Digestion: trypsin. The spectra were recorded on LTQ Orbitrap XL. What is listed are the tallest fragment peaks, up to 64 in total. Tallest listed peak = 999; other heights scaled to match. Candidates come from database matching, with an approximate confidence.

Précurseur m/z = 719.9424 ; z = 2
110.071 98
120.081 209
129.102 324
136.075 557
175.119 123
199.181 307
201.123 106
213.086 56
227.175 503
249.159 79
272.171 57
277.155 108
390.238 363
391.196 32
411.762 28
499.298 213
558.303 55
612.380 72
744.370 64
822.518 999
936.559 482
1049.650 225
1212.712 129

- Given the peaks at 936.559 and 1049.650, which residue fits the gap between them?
  The gap comes to 113.091. The residue that fits is leucine or isoleucine (L/I), residue mass 113.084.

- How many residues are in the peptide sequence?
  The peptide has 13 residues.

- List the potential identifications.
  LLYLNPLLGGLPR (confidence 99%)

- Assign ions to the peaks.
  136.075 (Y immonium), 175.119 (y1), 199.181 (a2), 227.175 (b2), 249.159 (LY-28 internal), 272.171 (y2), 277.155 (LY internal), 390.238 (b3), 391.196 (YLN internal), 411.762 (y8^2), 499.298 (y5), 612.380 (y6), 822.518 (y8), 936.559 (y9), 1049.650 (y10), 1212.712 (y11)

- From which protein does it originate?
  tRNA-uridine aminocarboxypropyltransferase (PP_4520, Q88EE5), residues 116 to 128.

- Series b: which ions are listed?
  b2 and b3.

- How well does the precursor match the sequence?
  m/z calculated: 719.9427. Resulting error: -0.4 ppm.

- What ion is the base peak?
  It is y8 at m/z 822.518: the last 8 residues (PLLGGLPR), charge 1+.